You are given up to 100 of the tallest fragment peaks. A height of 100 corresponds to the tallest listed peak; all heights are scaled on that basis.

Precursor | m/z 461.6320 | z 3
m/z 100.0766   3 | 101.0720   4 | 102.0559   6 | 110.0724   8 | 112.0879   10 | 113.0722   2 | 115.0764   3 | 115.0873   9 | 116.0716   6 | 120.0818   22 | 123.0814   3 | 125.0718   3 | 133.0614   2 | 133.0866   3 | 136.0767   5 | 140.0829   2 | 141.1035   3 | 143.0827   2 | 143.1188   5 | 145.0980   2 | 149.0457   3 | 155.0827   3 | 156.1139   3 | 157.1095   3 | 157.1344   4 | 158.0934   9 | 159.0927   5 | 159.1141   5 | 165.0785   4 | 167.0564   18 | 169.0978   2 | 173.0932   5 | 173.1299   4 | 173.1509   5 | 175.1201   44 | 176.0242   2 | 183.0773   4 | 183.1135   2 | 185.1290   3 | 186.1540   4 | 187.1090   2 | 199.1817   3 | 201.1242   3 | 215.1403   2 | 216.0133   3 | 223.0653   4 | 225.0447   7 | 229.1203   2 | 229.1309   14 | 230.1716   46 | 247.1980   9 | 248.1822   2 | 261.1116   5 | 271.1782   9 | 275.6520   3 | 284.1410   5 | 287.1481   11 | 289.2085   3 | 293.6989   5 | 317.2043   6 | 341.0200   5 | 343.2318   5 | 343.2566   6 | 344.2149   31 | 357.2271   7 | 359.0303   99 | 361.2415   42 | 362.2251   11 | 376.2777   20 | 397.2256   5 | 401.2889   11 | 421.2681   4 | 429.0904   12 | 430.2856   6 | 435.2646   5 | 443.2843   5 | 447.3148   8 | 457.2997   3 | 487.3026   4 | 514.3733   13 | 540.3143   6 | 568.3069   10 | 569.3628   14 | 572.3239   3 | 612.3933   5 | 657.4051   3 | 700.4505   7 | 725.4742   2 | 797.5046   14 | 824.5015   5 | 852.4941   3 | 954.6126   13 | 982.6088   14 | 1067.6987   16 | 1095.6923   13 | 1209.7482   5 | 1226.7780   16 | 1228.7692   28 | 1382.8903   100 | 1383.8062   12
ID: (tmt)-SLRPWLLLR
Confidence: 99%
Modifications: a TMT 6/10/11-plex tag on the N-terminus; Chemical formula: C63[13C]4H112N17[15N]O13; Calculated monoisotopic mass: 1381.8761 Da; Precursor mass error: -1.4 ppm; Intensity explained: 38%; Taxon: Cupriavidus necator; Measured neutral mass: 1381.874 Da; Termini: one end was not made by the enzyme; Order not shown by the fragments: none
Fragment annotation: {"112.0879": "immonium R-NH3", "157.1095": "y1-H2O+", "158.0934": "y1-NH3+", "159.0927": "immonium W", "175.1201": "y1+", "230.1716": "intact tag", "271.1782": "y2-NH3+", "289.2085": "a1+", "293.6989": "b3++", "317.2043": "b1+", "401.2889": "y3+", "430.2856": "b2+", "435.2646": "b5++", "514.3733": "y4+", "569.3628": "b3-NH3+", "700.4505": "y5+", "797.5046": "y6+", "852.4941": "b5-NH3+", "954.6126": "a6+", "982.6088": "b6+", "1067.6987": "a7+", "1095.6923": "b7+", "1382.8903": "parent+"}

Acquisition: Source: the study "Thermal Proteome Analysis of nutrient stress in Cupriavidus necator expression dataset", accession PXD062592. The sample analysed here came from Cupriavidus necator H16. Conditions of this sample: strain: H16; material: cells. enzyme=trypsin. Spectra from Q Exactive. These are deconvoluted peaks, so an ion of higher charge, the precursor included, can appear at its 1+ m/z.